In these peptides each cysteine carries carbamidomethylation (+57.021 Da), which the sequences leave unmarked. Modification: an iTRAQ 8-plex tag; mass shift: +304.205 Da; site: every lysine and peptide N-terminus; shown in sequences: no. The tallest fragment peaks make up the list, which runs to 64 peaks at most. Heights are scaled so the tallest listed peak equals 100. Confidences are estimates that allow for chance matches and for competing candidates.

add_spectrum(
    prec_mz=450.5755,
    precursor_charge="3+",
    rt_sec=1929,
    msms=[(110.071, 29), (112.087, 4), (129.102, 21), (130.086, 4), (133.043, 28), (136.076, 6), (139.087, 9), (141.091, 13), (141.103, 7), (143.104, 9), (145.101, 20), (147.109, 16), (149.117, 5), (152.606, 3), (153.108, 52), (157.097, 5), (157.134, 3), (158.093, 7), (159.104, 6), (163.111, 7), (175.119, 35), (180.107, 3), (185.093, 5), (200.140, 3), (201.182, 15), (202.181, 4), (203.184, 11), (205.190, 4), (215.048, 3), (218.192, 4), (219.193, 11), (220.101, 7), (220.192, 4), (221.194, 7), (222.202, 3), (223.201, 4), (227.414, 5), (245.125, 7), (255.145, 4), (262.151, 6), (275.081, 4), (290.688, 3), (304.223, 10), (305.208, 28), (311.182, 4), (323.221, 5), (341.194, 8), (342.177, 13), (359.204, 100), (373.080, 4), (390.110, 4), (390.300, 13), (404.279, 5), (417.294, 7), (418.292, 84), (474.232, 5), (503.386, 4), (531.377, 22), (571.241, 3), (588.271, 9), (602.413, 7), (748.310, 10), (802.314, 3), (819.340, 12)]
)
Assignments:
| m/z | ion |
|---|---|
| 175.12 | y(1) |
| 262.15 | y(2) |
| 359.20 | y(3) |
| 180.11 | y(3)++ |
| 474.23 | y(4) |
| 588.27 | y(5) |
| 748.31 | y(6) |
| 819.34 | y(7) |
| 418.29 | b(1) |
| 531.38 | b(2) |
| 602.41 | b(3) |
| 158.09 | y(1)-NH3 |
| 245.13 | y(2)-NH3 |
| 341.19 | y(3)-H2O |
| 342.18 | y(3)-NH3 |
| 571.24 | y(5)-NH3 |
| 802.31 | y(7)-NH3 |
| 390.30 | a(1) |
| 503.39 | a(2) |
| 157.10 | internal PS-CO |
| 185.09 | internal PS |
| 275.08 | internal CN |
| 390.11 | internal CND |
| 112.09 | immonium R-NH3 |
| 133.04 | immonium C(cam) |
Top candidate: ILACNDPSR [almost certain, 99%]
Elemental formula: C49[13C]7H96N17[15N]O18S; Precursor error: -2.2 ppm; Explained intensity: 52%; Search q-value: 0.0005; Organism: Capra hircus; Observed mass: 1348.705 Da

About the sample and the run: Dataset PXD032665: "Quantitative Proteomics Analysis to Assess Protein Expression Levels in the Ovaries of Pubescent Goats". Sample: Capra hircus. The sample: strain: Anhui white goat; material: ovary; itraq mix: prepubertal and pubertal ovaries. Proteins were cut into peptides with trypsin. Instrument = Q Exactive HF.